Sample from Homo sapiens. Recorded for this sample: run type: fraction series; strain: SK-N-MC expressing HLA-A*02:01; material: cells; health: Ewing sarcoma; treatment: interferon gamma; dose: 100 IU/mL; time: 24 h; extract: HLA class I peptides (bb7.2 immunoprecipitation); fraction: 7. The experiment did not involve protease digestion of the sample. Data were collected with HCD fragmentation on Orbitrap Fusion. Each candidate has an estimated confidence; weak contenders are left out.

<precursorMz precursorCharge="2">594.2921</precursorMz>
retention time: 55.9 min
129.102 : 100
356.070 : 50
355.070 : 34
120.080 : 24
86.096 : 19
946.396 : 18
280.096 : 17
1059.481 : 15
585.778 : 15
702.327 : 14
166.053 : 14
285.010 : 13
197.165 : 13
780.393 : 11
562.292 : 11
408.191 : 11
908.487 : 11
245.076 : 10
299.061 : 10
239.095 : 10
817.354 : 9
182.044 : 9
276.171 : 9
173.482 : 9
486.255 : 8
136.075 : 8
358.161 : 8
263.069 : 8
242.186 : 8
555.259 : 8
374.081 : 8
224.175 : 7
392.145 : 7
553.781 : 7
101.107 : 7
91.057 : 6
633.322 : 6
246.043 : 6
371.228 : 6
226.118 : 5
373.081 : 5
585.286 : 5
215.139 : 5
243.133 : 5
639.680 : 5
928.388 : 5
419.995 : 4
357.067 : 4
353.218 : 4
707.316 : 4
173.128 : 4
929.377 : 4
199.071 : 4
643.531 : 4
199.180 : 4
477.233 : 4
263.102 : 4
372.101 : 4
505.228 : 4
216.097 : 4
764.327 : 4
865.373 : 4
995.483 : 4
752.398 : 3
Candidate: KLEDFFKNM(+15.99)
Probability correct: 99%
Modified residues: oxidation on M9
Chemical formula: C54H82N12O16S
Calculated monoisotopic mass: 1186.5692 Da
Precursor mass error: +0.3 ppm
Share of listed intensity explained: 44%
Bond coverage: 8 of 8
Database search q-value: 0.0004
Protein: Sorting nexin-6 (SNX6, Q9UNH7)
Residues: 183-191
Measured neutral mass: 1186.570 Da
Fragment ions: 166.05 -> y1 | 280.10 -> y2 | 408.19 -> y3 | 555.26 -> y4 | 702.33 -> y5 | 817.35 -> y6 | 946.40 -> y7 | 1059.48 -> y8 | 242.19 -> b2 | 371.23 -> b3 | 486.26 -> b4 | 633.32 -> b5 | 780.39 -> b6 | 908.49 -> b7 | 216.10 -> y2-CH4SO | 263.07 -> y2-NH3 | 928.39 -> y7-H2O | 929.38 -> y7-NH3 | 995.48 -> y8-CH4SO | 224.18 -> b2-H2O | 353.22 -> b3-H2O | 101.11 -> a1 | 752.40 -> a6 | 562.29 -> p-CH4SO 2+ | 585.29 -> p-H2O 2+ | 585.78 -> p-NH3 2+ | 358.16 -> internal LED | 392.15 -> internal EDF | 505.23 -> internal LEDF | 86.10 -> imm. L/I | 120.08 -> imm. F